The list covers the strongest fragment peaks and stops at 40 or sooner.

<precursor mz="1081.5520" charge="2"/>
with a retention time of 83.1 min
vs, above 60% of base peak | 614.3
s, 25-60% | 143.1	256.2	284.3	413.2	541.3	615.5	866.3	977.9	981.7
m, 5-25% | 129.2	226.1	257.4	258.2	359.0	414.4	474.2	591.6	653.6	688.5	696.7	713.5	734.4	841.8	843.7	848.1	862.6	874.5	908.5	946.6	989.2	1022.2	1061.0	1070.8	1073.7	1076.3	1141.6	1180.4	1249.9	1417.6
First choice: [Carbamidomethyl]-LIEQFGYANPMQVPQIEK (prob. 75%); or none of these (prob. 25%)
Neutral mass: 2161.089 Da
Fragment annotation: y5 at 614.3; y6 at 713.5; y7 at 841.8; y12 at 1417.6; b2 at 284.3; b3 at 413.2; b4 at 541.3; b5 at 688.5; b7 at 908.5; y1-H2O at 129.2; y2-H2O at 258.2; a1 at 143.1; a2 at 256.2

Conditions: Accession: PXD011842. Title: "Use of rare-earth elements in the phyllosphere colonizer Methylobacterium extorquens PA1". Sample origin: Methylorubrum extorquens PA1. Experimental condition: strain: PA1; material: bacterial cells. Proteolytic enzyme: trypsin. Instrument = Orbitrap Fusion; fragmentation = HCD. The fragment scans are low resolution (about ±0.5 m/z).